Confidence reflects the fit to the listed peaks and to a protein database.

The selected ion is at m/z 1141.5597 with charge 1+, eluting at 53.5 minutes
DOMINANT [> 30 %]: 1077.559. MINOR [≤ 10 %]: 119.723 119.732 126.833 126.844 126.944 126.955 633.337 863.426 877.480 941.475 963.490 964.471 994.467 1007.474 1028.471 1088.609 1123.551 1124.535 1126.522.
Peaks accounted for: 941.475 (y_7); 633.337 (b_5); 863.426 (b_7); 877.480 (y_7-CH4SO); 1077.559 (precursor-CH4SO); 1123.551 (precursor-H2O); 1124.535 (precursor-NH3)
Hits:
1) AEYIRTEM[Oxidation]L (fairly high, 90%)
Modified residues: oxidation on M8
Theoretical neutral mass: 1140.5485 Da
Mass error: +3.4 ppm
Matched intensity: 78%
Bond coverage: 3 of 8
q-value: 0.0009
Residues whose order the peaks leave open: A1-E2, Y3-R5, T6-E7, M8-L9

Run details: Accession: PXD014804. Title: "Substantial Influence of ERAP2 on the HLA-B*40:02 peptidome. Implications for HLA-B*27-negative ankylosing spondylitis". The sample comes from Homo sapiens. Experimental condition: strain: HMy2.C1R transfected with HLA-B*40:02; material: B lymphoblastoid cells; extract: HLA class I-bound peptides (W6/32 immunoaffinity, acid elution). Protease treatment was omitted before the peptides were measured. Fragmentation was carried out by HCD, with Q Exactive as the instrument.